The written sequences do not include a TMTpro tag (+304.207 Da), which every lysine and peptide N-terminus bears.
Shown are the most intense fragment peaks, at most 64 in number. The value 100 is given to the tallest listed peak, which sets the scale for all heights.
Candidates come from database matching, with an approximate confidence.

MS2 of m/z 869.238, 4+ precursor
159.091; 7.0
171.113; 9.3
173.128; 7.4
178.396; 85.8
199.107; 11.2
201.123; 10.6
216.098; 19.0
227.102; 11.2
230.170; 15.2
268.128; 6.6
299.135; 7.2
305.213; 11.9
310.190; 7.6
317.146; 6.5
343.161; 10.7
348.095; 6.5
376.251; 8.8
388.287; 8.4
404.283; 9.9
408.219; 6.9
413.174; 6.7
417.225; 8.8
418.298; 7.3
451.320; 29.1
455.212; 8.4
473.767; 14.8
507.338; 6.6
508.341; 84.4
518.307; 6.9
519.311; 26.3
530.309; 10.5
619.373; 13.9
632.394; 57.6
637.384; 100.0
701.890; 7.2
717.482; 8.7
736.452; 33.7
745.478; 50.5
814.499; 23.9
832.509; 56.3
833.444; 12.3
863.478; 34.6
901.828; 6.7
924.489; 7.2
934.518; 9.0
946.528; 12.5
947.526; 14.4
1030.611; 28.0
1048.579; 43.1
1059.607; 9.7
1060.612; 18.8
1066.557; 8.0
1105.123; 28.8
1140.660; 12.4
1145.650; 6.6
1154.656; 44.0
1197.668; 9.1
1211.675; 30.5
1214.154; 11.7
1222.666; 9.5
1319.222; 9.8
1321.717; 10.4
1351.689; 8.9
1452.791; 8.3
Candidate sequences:
  VDLISPTPELDLNRLDLVNTNTVEGK, firm, 99%
Calculated mass: 3472.9274 Da | Explained intensity: 69% | Bonds covered: 16 of 25 | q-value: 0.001 | Observed mass: 3472.923 Da
Explained peaks: internal-PT-CO at 171.11 | internal-IS-CO at 173.13 | internal-PT at 199.11 | internal-IS at 201.12 | internal-NT at 216.10 | internal-PE at 227.10 | internal-TNT-H2O at 299.14 | intact tag at 305.21 | y3-H2O(2+) at 310.19 | internal-TNT at 317.15 | internal-DLN at 343.16 | b1 at 404.28 | y1 at 451.32 | internal-PELD at 455.21 | y2 at 508.34 | b2 at 519.31 | y3-H2O at 619.37 | b3 at 632.39 | y3 at 637.38 | a4 at 717.48 | y4 at 736.45 | b4 at 745.48 | b5-H2O at 814.50 | b5 at 832.51 | b14(2+) at 934.52 | b7 at 1030.61 | b16(2+) at 1048.58 | b17(2+) at 1105.12 | b18-H2O(2+) at 1145.65 | b18(2+) at 1154.66 | b19(2+) at 1211.68 | y19-NH3(2+) at 1214.15 | y19(2+) at 1222.67 | b21(2+) at 1319.22 | y21(2+) at 1321.72

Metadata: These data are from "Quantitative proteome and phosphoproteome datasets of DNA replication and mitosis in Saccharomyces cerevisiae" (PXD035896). The sample analysed here came from Saccharomyces cerevisiae. Recorded for this sample: strain: W303; material: cells; genotype: wild type; medium: YEPD (yeast extract, peptone, glucose); method: TMT isobaric labelling. Digestion enzyme: trypsin. Fragmentation was carried out by HCD.